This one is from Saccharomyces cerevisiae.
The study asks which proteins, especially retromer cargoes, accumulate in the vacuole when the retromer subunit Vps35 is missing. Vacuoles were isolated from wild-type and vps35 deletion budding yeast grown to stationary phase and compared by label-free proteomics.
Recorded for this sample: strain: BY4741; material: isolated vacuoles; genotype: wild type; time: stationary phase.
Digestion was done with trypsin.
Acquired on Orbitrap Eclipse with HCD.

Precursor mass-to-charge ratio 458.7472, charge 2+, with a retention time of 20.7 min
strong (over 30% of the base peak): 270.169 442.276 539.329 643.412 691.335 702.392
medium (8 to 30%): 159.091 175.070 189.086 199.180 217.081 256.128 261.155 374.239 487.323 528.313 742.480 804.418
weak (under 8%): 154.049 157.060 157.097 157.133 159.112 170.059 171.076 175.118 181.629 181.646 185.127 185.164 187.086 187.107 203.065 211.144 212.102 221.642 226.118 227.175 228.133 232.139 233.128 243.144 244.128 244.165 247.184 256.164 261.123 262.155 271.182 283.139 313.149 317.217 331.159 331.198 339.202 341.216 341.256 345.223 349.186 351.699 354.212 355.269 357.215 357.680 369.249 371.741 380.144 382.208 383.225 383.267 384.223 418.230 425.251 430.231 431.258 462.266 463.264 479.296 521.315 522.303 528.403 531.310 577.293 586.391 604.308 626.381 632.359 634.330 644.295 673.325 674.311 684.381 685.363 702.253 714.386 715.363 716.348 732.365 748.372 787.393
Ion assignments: y2 +PK (244.17), y3 +S (331.20), y5 +SW (604.31), y6 +Q (732.37), b2 +AL (185.13), b6 (673.33), y6-H2O 2+ (357.68), b4-H2O (382.21), a2 (157.13), W immonium (159.09)
Top hit: ALQSWSPK [strong, 85%]
Molecular formula: C42H65N11O12
Calculated mass: 915.4814 Da
Error: -1.7 ppm
Cleavages seen: 4 of 7
Measured neutral mass: 915.480 Da
Stretches of unproven order: A1-L2, S4-W5, P7-K8
Looks chimeric with: LLNDSLSR/2 at m/z 459.26, with y1 (175.12), b2 (227.18), b3 (341.22), y4 (462.27), y5 (577.29), y6 (691.34), y7 (804.42)